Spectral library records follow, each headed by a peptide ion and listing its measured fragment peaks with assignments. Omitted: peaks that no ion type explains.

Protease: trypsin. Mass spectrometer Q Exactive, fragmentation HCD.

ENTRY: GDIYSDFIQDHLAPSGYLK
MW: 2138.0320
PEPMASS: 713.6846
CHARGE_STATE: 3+
m/e          Height       Annotation
======================================
147.114      312          y1
173.057      102          b2
201.124      192          int. DI-CO
203.068      69           int. SD
223.107      65           int. YS-CO
229.118      87           int. DI
242.150      83           int. IQ
244.093      126          int. QD
249.160      236          int. IY-CO
251.103      96           int. YS
258.146      108          a3
260.197      262          y2
263.103      67           int. DF
277.156      109          int. IY
286.140      492          b3
348.121      67           int. YSD-H2O
350.137      275          int. SDF
366.132      139          int. YSD
463.220      133          int. SDFI
567.313      123          y5
614.815      102          y11^2
664.370      999          y6
671.363      225          y12^2
735.407      724          y7
744.894      348          y13^2
802.411      156          y14^2
831.470      148          y8-NH3
836.919      89           y15-H2O^2
845.932      585          y15^2
846.427      778          y15^2 isotope
848.491      297          y8
927.460      379          y16^2
927.957      478          y16^2 isotope
983.991      102          y17^2
985.562      320          y9
1100.565     241          y10
1211.628     104          y11-NH3
1228.636     209          y11
1341.728     171          y12
Probability: 99%

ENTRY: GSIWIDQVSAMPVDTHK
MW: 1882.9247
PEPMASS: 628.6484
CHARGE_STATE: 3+
m/e          Height       Annotation
======================================
145.061      31           b2
147.113      37           y1
159.092      412          imm. W
169.133      48           int. PV-CO
197.128      26           int. PV
228.134      21           int. QV
239.114      53           int. TH
240.135      213          b3-H2O
244.093      256          int. DQ
258.145      81           b3
266.162      54           y2-H2O
272.176      253          int. IW-CO
284.172      101          y2
300.170      153          int. IW
312.155      39           int. PVD
339.681      39           y6-H2O^2
343.162      91           int. DQV
348.687      115          y6^2
354.141      28           int. DTH
357.176      173          int. IDQ
385.219      154          y3
399.203      21           int. AMPV
413.202      34           int. PVDT
415.199      76           int. WID
426.212      29           b4-H2O
444.224      133          b4
456.244      39           int. IDQV
482.236      25           y4-H2O
483.221      40           y4-NH3
500.245      129          y4
539.298      31           b5-H2O
543.259      58           int. WIDQ
550.262      102          int. PVDTH
557.307      38           b5
599.313      77           y5
678.356      110          y6-H2O
696.367      999          y6
720.865      20           y13^2
782.379      51           b7-H2O
809.398      38           y7-H2O
827.407      174          y7
898.448      160          y8
967.467      42           y9-H2O
985.477      520          y9
1066.529     25           y10-H2O
1084.548     146          y10
1195.584     27           y11-NH3
1327.629     80           y12
1328.635     83           y12 isotope
Probability: 99%

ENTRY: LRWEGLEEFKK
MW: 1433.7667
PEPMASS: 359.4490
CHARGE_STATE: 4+
m/e          Height       Annotation
======================================
102.055      515          imm. E
120.081      335          imm. F
129.102      952          y1-H2O
130.086      145          y1-NH3
147.113      242          y1
159.092      690          imm. W
211.641      143          y3^2
253.166      999          b2-NH3
267.158      103          y4-H2O^2
270.192      460          b2
275.208      168          y2
331.678      234          y5-H2O^2
422.275      240          y3
425.740      109          y7^2
529.252      334          int. RWEG
533.308      60           y4-H2O
551.318      326          y4
642.333      194          b5
662.348      146          y5-H2O
680.358      431          y5
Probability: 99%